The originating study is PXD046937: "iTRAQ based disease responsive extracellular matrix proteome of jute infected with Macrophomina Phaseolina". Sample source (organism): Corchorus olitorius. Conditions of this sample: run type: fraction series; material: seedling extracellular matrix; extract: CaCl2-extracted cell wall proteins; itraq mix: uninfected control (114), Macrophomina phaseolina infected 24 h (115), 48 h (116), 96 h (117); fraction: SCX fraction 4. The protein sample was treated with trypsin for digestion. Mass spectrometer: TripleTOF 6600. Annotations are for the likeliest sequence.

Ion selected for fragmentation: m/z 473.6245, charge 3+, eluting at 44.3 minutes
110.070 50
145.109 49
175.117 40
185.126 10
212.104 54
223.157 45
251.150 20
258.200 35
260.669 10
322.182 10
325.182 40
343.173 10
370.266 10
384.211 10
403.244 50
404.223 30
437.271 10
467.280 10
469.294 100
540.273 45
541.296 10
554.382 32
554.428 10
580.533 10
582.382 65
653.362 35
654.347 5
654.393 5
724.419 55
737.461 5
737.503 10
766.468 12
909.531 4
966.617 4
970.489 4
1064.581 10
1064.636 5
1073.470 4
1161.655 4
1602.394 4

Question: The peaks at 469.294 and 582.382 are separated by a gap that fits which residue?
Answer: The residue matching the gap of 113.088 is leucine or isoleucine (L/I), residue mass 113.084.

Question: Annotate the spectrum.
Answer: 175.117 y(1); 653.362 y(5); 724.419 y(6); 1064.636 y(9); 1161.655 y(10); 258.200 b(1); 469.294 b(3); 582.382 b(4); 467.280 y(8)-17^2+; 554.382 a(4); 110.070 imm(H)

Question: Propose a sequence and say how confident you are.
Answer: (itraq4)-LPNLLALHLDR
Est. probability: 0.99

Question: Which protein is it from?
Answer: Uncharacterized protein (COLO4_36120, A0A1R3GB26), residues 91 to 101.